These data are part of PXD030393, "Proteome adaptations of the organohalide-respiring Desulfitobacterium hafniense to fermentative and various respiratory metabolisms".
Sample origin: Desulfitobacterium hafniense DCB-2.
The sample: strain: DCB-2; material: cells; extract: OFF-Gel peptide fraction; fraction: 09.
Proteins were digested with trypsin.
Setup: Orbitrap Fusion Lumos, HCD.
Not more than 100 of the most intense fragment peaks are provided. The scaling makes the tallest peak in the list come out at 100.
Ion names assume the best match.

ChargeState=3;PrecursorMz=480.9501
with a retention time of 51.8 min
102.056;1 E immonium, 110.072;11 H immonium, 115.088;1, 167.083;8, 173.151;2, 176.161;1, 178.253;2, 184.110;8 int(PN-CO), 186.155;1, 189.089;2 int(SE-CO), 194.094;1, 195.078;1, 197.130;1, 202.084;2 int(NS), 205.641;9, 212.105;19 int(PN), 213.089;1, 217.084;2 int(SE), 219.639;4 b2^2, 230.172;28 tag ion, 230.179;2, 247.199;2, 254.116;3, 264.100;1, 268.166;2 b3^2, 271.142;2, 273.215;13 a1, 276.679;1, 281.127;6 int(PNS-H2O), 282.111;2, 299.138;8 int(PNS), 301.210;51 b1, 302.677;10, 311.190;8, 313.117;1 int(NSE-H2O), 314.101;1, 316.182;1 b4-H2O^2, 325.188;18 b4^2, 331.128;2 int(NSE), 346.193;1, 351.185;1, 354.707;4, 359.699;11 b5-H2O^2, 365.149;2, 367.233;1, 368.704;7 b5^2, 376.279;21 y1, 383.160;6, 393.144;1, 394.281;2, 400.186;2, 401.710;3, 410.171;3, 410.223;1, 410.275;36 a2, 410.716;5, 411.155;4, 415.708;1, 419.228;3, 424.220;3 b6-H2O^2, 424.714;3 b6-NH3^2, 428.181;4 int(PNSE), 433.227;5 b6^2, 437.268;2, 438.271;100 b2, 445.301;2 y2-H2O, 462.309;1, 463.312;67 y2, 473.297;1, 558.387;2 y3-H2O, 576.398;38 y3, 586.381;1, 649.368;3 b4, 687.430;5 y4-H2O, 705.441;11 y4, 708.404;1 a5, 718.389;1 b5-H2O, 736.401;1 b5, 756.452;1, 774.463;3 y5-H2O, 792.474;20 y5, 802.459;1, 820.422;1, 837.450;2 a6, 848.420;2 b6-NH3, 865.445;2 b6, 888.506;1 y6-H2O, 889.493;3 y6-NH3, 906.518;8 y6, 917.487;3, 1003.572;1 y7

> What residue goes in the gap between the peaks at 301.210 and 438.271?
The gap amounts to 137.061; the matching residue is histidine (H) at residue mass 137.059.

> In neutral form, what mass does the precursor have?
Mass (neutral) 1439.828 Da, computed as (m/z − 1.00728) × 3.

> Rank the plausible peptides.
[TMT6plex]-AHPNSELSK[TMT6plex] (confidence 99%)

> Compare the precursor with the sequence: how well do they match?
The expected m/z is 480.9452, making the error +10.2 ppm.

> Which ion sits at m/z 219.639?
The signal at m/z 219.639 is annotated b2^2: the first 2 residues (AH), charge 2+.

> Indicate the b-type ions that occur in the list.
b1, b2, b3, b4, b5 and b6.

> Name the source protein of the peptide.
Transposase IS200-family protein (Dhaf_2011, B8FRD3), residues 68 to 76.